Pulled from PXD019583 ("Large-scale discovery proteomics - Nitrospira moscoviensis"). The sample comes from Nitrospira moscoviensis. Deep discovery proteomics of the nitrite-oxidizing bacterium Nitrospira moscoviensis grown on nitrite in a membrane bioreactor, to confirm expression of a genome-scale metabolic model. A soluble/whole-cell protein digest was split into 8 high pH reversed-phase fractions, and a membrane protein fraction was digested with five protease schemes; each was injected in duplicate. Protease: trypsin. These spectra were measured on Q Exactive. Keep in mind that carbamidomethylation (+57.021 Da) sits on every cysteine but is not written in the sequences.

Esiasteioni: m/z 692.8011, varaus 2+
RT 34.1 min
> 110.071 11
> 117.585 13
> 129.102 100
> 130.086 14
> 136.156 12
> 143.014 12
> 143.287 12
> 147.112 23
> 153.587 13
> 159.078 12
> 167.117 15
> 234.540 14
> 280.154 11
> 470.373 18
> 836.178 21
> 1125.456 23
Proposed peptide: KMVCEWGMSEK - 0.60
Assigned peaks: 147.11 y1; 1125.46 y9; 129.10 y1-H2O; 130.09 y1-NH3